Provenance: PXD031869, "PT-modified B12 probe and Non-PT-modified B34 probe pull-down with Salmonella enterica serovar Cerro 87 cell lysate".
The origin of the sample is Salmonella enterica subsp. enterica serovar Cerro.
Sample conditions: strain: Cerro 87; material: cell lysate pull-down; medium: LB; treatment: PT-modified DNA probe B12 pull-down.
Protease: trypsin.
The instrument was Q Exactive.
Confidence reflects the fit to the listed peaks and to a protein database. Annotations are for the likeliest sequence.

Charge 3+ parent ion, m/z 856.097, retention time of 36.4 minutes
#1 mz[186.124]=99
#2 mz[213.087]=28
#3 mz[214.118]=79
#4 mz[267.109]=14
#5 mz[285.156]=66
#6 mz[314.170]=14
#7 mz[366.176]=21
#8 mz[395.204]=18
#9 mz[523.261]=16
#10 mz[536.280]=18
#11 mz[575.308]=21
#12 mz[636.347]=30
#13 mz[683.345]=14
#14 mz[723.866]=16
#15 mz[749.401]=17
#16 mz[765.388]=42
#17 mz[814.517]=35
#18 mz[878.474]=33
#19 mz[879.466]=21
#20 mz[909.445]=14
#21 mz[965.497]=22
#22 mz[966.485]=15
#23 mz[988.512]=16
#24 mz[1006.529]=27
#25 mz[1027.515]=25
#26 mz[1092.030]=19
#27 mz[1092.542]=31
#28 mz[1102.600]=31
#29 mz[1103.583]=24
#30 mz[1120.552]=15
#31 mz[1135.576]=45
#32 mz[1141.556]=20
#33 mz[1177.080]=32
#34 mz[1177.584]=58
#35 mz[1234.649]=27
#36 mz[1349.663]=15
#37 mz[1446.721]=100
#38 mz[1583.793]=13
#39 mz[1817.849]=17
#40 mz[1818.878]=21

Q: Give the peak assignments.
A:
395.20	y3 +GYR
523.26	y4 +Q
636.35	y5 +L
765.39	y6 +E
878.47	y7 +L
1006.53	y8 +Q
1135.58	y9 +E
1234.65	y10 +V
1349.66	y11 +D
1446.72	y12 +P
723.87	y12²⁺
1583.79	y13 +H
909.45	y15²⁺ +FS
1027.52	y17²⁺ +HV
1092.03	y18²⁺ +E
1141.56	y19²⁺ +V
1177.08	y20²⁺ +A
214.12	b2 +NV
285.16	b3 +A
749.40	b7
1120.55	b10 +FSH
988.51	y8-H2O
186.12	a2
213.09	int(PD)
267.11	int(EH)
366.18	int(VEH)
1177.58	y20²⁺ M+1

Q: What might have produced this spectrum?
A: NVAVEHVFSHPDVEQLELQGYR (very high)

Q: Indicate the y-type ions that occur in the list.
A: y3, y4, y5, y6, y7, y8, y9, y10, y11, y12, y13, y15, y17, y18, y19 and y20.